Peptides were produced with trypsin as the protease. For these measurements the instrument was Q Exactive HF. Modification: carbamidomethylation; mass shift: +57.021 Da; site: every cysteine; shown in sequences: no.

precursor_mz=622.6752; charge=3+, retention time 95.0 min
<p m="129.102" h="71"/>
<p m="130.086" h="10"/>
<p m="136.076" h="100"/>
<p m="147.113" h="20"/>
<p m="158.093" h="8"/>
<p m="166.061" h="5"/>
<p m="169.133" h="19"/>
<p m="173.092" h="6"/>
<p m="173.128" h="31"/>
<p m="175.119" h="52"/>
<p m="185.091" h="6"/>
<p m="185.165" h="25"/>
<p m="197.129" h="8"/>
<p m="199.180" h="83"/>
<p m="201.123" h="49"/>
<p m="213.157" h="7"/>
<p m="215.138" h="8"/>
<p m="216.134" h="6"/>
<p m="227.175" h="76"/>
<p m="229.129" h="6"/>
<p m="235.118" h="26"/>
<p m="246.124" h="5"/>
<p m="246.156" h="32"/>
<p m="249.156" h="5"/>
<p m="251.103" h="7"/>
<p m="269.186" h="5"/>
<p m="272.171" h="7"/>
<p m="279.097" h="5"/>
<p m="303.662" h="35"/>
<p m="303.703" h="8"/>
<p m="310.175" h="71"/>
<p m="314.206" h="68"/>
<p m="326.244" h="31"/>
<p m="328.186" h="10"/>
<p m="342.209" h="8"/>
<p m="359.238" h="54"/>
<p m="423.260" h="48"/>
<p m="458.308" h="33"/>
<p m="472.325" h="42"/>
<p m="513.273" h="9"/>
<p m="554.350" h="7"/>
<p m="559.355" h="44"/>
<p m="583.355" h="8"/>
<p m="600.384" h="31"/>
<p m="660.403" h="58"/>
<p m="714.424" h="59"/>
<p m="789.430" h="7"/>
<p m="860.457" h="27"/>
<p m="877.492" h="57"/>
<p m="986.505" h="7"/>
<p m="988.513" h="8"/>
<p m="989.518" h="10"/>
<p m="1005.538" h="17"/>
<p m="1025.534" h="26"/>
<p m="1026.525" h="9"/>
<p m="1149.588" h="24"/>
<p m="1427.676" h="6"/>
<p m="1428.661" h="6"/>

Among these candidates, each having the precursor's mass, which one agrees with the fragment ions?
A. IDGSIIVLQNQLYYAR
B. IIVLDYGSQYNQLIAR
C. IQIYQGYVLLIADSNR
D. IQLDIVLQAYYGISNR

B

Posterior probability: 99%
Matched peaks:
mz,ion
175.119,y1 +R
246.156,y2 +A
359.238,y3 +I
472.325,y4 +L
600.384,y5 +Q
714.424,y6 +N
877.492,y7 +Y
1005.538,y8 +Q
1149.588,y10 +GS
1427.676,y12 +DY
227.175,b2 +II
326.244,b3 +V
554.350,b5 +LD
989.518,b9
158.093,y1-NH3
229.129,y2-NH3
342.209,y3-NH3
583.355,y5-NH3
860.457,y7-NH3
988.513,y8-NH3
199.180,a2
185.165,internal IV-CO
213.157,internal IV
251.103,internal DY-CO
279.097,internal DY
328.186,internal VLD
136.076,imm. Y